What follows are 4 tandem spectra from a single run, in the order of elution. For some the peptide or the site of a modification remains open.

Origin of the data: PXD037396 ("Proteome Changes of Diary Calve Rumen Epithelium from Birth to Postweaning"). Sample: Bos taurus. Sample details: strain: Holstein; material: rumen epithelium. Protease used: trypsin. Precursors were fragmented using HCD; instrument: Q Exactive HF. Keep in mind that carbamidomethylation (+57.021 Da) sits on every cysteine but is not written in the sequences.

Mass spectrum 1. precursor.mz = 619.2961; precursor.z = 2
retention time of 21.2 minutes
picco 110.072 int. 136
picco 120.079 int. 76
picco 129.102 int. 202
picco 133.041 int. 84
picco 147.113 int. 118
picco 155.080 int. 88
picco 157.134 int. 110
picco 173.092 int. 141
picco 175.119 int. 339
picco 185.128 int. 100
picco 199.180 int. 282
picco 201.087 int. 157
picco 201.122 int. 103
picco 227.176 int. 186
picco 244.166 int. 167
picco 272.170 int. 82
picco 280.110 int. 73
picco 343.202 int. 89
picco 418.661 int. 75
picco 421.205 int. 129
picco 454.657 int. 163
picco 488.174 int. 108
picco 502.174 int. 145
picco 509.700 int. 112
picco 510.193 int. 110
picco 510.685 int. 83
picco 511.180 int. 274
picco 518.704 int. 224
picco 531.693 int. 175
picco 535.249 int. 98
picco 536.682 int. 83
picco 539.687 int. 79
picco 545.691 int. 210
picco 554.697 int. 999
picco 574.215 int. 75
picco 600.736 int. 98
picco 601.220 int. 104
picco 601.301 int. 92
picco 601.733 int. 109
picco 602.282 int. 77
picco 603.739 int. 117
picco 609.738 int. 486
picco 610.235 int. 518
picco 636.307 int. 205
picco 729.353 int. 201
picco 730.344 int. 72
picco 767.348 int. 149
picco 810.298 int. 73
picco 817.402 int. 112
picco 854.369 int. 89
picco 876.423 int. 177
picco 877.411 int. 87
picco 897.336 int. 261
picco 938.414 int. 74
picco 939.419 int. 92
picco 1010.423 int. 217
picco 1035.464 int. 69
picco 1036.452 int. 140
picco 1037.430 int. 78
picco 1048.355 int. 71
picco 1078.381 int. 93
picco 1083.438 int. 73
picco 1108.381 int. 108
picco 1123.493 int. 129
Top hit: ILLSCDSASDR with an M+1 precursor, firm
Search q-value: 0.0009
Protein match: Rho guanine nucleotide exchange factor 16 (ARHGEF16, A0AAF6DLE6)
Protein positions: 596-606
Taxon: Bos taurus
Order taken from the database: C5-D6, S7-D10
Peak annotations:
picco 110.072 int. 136 (?)
picco 120.079 int. 76 (?)
picco 129.102 int. 202 (?)
picco 133.041 int. 84 (?)
picco 147.113 int. 118 (?)
picco 155.080 int. 88 (?)
picco 157.134 int. 110 (?)
picco 173.092 int. 141 (?)
picco 175.119 int. 339 (y1)
picco 185.128 int. 100 (?)
picco 199.180 int. 282 (a2)
picco 201.087 int. 157 (?)
picco 201.122 int. 103 (?)
picco 227.176 int. 186 (b2)
picco 244.166 int. 167 (?)
picco 272.170 int. 82 (?)
picco 280.110 int. 73 (?)
picco 343.202 int. 89 (?)
picco 418.661 int. 75 (?)
picco 421.205 int. 129 (?)
picco 454.657 int. 163 (?)
picco 488.174 int. 108 (?)
picco 502.174 int. 145 (?)
picco 509.700 int. 112 (?)
picco 510.193 int. 110 (?)
picco 510.685 int. 83 (?)
picco 511.180 int. 274 (?)
picco 518.704 int. 224 (?)
picco 531.693 int. 175 (?)
picco 535.249 int. 98 (y5)
picco 536.682 int. 83 (?)
picco 539.687 int. 79 (?)
picco 545.691 int. 210 (?)
picco 554.697 int. 999 (?)
picco 574.215 int. 75 (?)
picco 600.736 int. 98 (?)
picco 601.220 int. 104 (?)
picco 601.301 int. 92 (?)
picco 601.733 int. 109 (?)
picco 602.282 int. 77 (?)
picco 603.739 int. 117 (?)
picco 609.738 int. 486 (?)
picco 610.235 int. 518 (?)
picco 636.307 int. 205 (?)
picco 729.353 int. 201 (?)
picco 730.344 int. 72 (?)
picco 767.348 int. 149 (?)
picco 810.298 int. 73 (y7)
picco 817.402 int. 112 (?)
picco 854.369 int. 89 (?)
picco 876.423 int. 177 (?)
picco 877.411 int. 87 (?)
picco 897.336 int. 261 (y8)
picco 938.414 int. 74 (?)
picco 939.419 int. 92 (?)
picco 1010.423 int. 217 (y9)
picco 1035.464 int. 69 (?)
picco 1036.452 int. 140 (?)
picco 1037.430 int. 78 (?)
picco 1048.355 int. 71 (?)
picco 1078.381 int. 93 (?)
picco 1083.438 int. 73 (?)
picco 1108.381 int. 108 (?)
picco 1123.493 int. 129 (y10)

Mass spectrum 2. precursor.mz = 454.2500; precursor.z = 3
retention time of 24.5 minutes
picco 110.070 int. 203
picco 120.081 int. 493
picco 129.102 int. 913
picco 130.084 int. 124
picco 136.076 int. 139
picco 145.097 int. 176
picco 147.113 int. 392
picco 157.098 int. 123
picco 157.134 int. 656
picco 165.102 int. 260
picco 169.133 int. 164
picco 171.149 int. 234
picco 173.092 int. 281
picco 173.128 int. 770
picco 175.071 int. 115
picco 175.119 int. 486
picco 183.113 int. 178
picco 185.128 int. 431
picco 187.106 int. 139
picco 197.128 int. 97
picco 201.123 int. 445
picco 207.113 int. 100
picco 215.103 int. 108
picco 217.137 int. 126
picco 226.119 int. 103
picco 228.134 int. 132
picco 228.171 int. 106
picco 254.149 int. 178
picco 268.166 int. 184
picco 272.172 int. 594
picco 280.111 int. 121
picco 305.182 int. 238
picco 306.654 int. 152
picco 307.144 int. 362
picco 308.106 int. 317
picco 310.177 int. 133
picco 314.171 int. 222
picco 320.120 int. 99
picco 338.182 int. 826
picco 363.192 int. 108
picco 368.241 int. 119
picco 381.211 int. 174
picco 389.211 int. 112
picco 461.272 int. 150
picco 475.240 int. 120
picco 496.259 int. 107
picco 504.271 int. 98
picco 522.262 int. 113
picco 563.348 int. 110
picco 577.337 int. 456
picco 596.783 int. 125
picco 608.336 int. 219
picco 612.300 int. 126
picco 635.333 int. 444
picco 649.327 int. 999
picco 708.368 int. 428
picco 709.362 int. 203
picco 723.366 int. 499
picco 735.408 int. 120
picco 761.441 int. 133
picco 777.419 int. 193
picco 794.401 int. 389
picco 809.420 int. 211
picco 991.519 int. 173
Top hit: KEFRSLPGPGSGK with an M+1 precursor, speculative
Peak annotations:
picco 110.070 int. 203 (?)
picco 120.081 int. 493 (immonium F)
picco 129.102 int. 913 (y1-H2O)
picco 130.084 int. 124 (y1-NH3)
picco 136.076 int. 139 (?)
picco 145.097 int. 176 (?)
picco 147.113 int. 392 (y1)
picco 157.098 int. 123 (?)
picco 157.134 int. 656 (?)
picco 165.102 int. 260 (?)
picco 169.133 int. 164 (?)
picco 171.149 int. 234 (?)
picco 173.092 int. 281 (?)
picco 173.128 int. 770 (?)
picco 175.071 int. 115 (?)
picco 175.119 int. 486 (?)
picco 183.113 int. 178 (?)
picco 185.128 int. 431 (?)
picco 187.106 int. 139 (y2-NH3)
picco 197.128 int. 97 (?)
picco 201.123 int. 445 (?)
picco 207.113 int. 100 (?)
picco 215.103 int. 108 (?)
picco 217.137 int. 126 (?)
picco 226.119 int. 103 (?)
picco 228.134 int. 132 (?)
picco 228.171 int. 106 (?)
picco 254.149 int. 178 (?)
picco 268.166 int. 184 (?)
picco 272.172 int. 594 (?)
picco 280.111 int. 121 (?)
picco 305.182 int. 238 (?)
picco 306.654 int. 152 (?)
picco 307.144 int. 362 (?)
picco 308.106 int. 317 (?)
picco 310.177 int. 133 (?)
picco 314.171 int. 222 (?)
picco 320.120 int. 99 (?)
picco 338.182 int. 826 (?)
picco 363.192 int. 108 (?)
picco 368.241 int. 119 (?)
picco 381.211 int. 174 (b6++)
picco 389.211 int. 112 (?)
picco 461.272 int. 150 (?)
picco 475.240 int. 120 (?)
picco 496.259 int. 107 (?)
picco 504.271 int. 98 (?)
picco 522.262 int. 113 (?)
picco 563.348 int. 110 (?)
picco 577.337 int. 456 (?)
picco 596.783 int. 125 (?)
picco 608.336 int. 219 (?)
picco 612.300 int. 126 (?)
picco 635.333 int. 444 (?)
picco 649.327 int. 999 (?)
picco 708.368 int. 428 (?)
picco 709.362 int. 203 (?)
picco 723.366 int. 499 (?)
picco 735.408 int. 120 (?)
picco 761.441 int. 133 (b6)
picco 777.419 int. 193 (?)
picco 794.401 int. 389 (?)
picco 809.420 int. 211 (?)
picco 991.519 int. 173 (?)

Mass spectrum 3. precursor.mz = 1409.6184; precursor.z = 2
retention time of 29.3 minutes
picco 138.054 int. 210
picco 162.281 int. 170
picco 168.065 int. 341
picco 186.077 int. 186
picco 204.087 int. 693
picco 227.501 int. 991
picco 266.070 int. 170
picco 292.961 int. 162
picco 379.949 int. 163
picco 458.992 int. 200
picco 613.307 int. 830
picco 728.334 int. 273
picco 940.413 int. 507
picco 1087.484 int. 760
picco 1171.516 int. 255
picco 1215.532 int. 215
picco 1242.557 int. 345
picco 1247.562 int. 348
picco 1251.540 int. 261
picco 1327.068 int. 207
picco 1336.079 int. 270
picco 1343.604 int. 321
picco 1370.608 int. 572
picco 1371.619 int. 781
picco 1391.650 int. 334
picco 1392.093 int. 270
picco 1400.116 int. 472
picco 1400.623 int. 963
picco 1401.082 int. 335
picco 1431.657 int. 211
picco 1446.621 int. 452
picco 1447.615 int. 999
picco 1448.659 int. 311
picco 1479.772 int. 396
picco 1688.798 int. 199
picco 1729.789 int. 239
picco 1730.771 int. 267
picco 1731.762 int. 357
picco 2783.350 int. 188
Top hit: MGQAGSTISNSHAQPFDFPDDHQNSK with an M+2 precursor, tentative; alternatively MGQAGSTISNSHAQ[+0.9840]PFDFPDDHQNSK with an M+1 precursor, speculative
Either deamidation, or the instrument picked a heavier isotope.
Protein match: Gap junction alpha-1 protein (GJA1, P18246)
Protein positions: 321-346
Taxon: Bos taurus
Peak annotations, assuming the first:
picco 138.054 int. 210 (?)
picco 162.281 int. 170 (?)
picco 168.065 int. 341 (?)
picco 186.077 int. 186 (?)
picco 204.087 int. 693 (?)
picco 227.501 int. 991 (?)
picco 266.070 int. 170 (?)
picco 292.961 int. 162 (?)
picco 379.949 int. 163 (?)
picco 458.992 int. 200 (?)
picco 613.307 int. 830 (y5)
picco 728.334 int. 273 (y6)
picco 940.413 int. 507 (y8)
picco 1087.484 int. 760 (y9)
picco 1171.516 int. 255 (b12)
picco 1215.532 int. 215 (?)
picco 1242.557 int. 345 (b13)
picco 1247.562 int. 348 (?)
picco 1251.540 int. 261 (?)
picco 1327.068 int. 207 (b25-NH3++)
picco 1336.079 int. 270 (?)
picco 1343.604 int. 321 (?)
picco 1370.608 int. 572 (b14)
picco 1371.619 int. 781 (b14 isotope)
picco 1391.650 int. 334 (?)
picco 1392.093 int. 270 (?)
picco 1400.116 int. 472 (precursor-NH3++)
picco 1400.623 int. 963 (precursor-NH3++ isotope)
picco 1401.082 int. 335 (?)
picco 1431.657 int. 211 (?)
picco 1446.621 int. 452 (y12)
picco 1447.615 int. 999 (y12 isotope)
picco 1448.659 int. 311 (?)
picco 1479.772 int. 396 (?)
picco 1688.798 int. 199 (?)
picco 1729.789 int. 239 (?)
picco 1730.771 int. 267 (?)
picco 1731.762 int. 357 (?)
picco 2783.350 int. 188 (?)

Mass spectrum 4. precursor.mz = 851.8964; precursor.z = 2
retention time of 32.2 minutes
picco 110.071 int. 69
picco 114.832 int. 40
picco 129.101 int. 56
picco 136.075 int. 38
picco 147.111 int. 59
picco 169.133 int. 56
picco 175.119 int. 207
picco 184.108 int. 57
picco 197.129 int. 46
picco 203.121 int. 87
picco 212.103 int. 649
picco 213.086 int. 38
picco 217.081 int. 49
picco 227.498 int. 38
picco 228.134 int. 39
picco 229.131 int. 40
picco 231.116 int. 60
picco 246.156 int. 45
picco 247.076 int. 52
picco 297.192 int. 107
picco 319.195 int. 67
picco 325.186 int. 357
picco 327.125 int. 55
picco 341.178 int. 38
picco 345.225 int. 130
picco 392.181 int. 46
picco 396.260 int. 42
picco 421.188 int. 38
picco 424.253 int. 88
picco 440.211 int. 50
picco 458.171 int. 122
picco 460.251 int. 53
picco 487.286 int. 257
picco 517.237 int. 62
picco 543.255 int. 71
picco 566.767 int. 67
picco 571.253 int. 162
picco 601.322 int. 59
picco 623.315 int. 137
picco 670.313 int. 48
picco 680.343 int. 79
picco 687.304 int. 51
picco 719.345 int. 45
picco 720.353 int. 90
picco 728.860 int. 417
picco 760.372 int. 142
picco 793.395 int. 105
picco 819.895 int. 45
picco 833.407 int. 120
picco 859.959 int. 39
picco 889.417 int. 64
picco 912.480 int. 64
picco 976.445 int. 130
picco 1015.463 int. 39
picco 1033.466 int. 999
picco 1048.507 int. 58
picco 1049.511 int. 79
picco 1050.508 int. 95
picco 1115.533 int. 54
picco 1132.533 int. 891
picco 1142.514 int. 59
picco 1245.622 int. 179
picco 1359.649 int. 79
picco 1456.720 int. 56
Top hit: MDPNIVGSEHYDVAR, firm
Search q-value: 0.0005
Termini: one end was not made by the enzyme
Order taken from the database: M1-D2
Peak annotations:
picco 110.071 int. 69 (immonium H)
picco 114.832 int. 40 (?)
picco 129.101 int. 56 (?)
picco 136.075 int. 38 (immonium Y)
picco 147.111 int. 59 (?)
picco 169.133 int. 56 (?)
picco 175.119 int. 207 (y1)
picco 184.108 int. 57 (int(PN-CO))
picco 197.129 int. 46 (?)
picco 203.121 int. 87 (?)
picco 212.103 int. 649 (int(PN))
picco 213.086 int. 38 (int(DP))
picco 217.081 int. 49 (int(SE))
picco 227.498 int. 38 (?)
picco 228.134 int. 39 (int(NI))
picco 229.131 int. 40 (y2-NH3)
picco 231.116 int. 60 (?)
picco 246.156 int. 45 (y2)
picco 247.076 int. 52 (b2)
picco 297.192 int. 107 (?)
picco 319.195 int. 67 (?)
picco 325.186 int. 357 (int(PNI))
picco 327.125 int. 55 (?)
picco 341.178 int. 38 (?)
picco 345.225 int. 130 (y3)
picco 392.181 int. 46 (?)
picco 396.260 int. 42 (?)
picco 421.188 int. 38 (?)
picco 424.253 int. 88 (int(PNIV))
picco 440.211 int. 50 (int(DPNI))
picco 458.171 int. 122 (b4)
picco 460.251 int. 53 (y4)
picco 487.286 int. 257 (?)
picco 517.237 int. 62 (y9++)
picco 543.255 int. 71 (a5)
picco 566.767 int. 67 (y10++)
picco 571.253 int. 162 (b5)
picco 601.322 int. 59 (?)
picco 623.315 int. 137 (y5)
picco 670.313 int. 48 (b6)
picco 680.343 int. 79 (y12++)
picco 687.304 int. 51 (?)
picco 719.345 int. 45 (?)
picco 720.353 int. 90 (y13-NH3++)
picco 728.860 int. 417 (y13++)
picco 760.372 int. 142 (y6)
picco 793.395 int. 105 (?)
picco 819.895 int. 45 (?)
picco 833.407 int. 120 (?)
picco 859.959 int. 39 (?)
picco 889.417 int. 64 (y7)
picco 912.480 int. 64 (?)
picco 976.445 int. 130 (y8)
picco 1015.463 int. 39 (y9-H2O)
picco 1033.466 int. 999 (y9)
picco 1048.507 int. 58 (?)
picco 1049.511 int. 79 (?)
picco 1050.508 int. 95 (?)
picco 1115.533 int. 54 (?)
picco 1132.533 int. 891 (y10)
picco 1142.514 int. 59 (?)
picco 1245.622 int. 179 (y11)
picco 1359.649 int. 79 (y12)
picco 1456.720 int. 56 (y13)